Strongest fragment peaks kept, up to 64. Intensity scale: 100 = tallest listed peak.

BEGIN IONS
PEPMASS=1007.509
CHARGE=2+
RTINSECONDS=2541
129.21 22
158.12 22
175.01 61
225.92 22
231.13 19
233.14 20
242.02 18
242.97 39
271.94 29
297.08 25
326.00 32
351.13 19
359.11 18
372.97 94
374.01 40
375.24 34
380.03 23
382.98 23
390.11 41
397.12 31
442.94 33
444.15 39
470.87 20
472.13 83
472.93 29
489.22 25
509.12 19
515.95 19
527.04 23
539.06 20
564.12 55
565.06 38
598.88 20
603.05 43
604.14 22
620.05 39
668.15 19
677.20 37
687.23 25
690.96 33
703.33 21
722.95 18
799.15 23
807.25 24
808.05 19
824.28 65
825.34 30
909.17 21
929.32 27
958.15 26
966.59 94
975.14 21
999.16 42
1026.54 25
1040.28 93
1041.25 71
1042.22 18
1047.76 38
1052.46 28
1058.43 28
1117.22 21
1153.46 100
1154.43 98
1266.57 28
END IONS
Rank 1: QNM[Oxidation]VMQIISEFIFLER
Est. probability: 0.99
Mods: oxidation on M3; Explained intensity: 40%; Cleavages seen: 10 of 15; Protein's organism: Drosophila melanogaster; Neutral mass: 2013.003 Da; Stretches of unproven order: Q1-N2, V4-M5, S9-E10, F13-E15
Peak annotations:
* 175.01 = y1
* 225.92 = b2-NH3
* 242.97 = b2
* 372.97 = b3-NH3
* 390.11 = b3
* 564.12 = y4
* 603.05 = b5-NH3
* 604.14 = b5-NH3 13C
* 620.05 = b5
* 677.20 = y5
* 807.25 = y6-NH3
* 824.28 = y6
* 825.34 = y6 13C
* 999.16 = prec-NH3++
* 1040.28 = y8
* 1041.25 = y8 13C
* 1153.46 = y9
* 1266.57 = y10

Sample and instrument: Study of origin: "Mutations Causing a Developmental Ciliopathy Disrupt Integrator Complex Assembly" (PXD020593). The study's record names Drosophila melanogaster and Homo sapiens. Sample conditions: strain: S2. enzyme=trypsin. Spectra were acquired on Orbitrap Fusion. MS2 resolution: low (0.5 m/z tolerance).